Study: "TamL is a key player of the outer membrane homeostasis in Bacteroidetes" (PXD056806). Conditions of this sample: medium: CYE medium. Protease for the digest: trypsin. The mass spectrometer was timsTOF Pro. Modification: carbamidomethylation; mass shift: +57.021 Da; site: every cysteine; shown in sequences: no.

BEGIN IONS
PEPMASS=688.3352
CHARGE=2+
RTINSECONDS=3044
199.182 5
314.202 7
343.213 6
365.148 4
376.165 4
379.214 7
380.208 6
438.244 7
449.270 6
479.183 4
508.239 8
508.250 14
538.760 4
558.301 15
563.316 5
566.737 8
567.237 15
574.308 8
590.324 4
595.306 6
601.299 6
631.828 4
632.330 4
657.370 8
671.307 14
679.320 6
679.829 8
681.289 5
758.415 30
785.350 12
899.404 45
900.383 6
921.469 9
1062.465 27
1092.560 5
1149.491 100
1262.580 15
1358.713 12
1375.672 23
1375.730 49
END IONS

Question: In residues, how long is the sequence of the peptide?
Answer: 11 residues.

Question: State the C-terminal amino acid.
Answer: Arginine (R).

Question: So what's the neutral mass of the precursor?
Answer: In daltons, 1374.656, from (m/z − 1.00728) × 2.

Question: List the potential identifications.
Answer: IISYNNYEGFR (prob. 0.99)

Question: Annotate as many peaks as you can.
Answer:
* 1149.491 = y9
* 899.404 = y7
* 1062.465 = y8
* 1262.580 = y10
* 671.307 = y5
* 508.250 = y4
* 785.350 = y6
* 566.737 = y9-NH3++
* 679.829 = p-NH3++
* 314.202 = b3
* 379.214 = y3
* 679.320 = p-H2O++
* 199.182 = a2
* 479.183 = int SYNN

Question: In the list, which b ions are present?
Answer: b3.

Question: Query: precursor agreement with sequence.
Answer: m/z calculated: 688.3357. Resulting error: -0.7 ppm.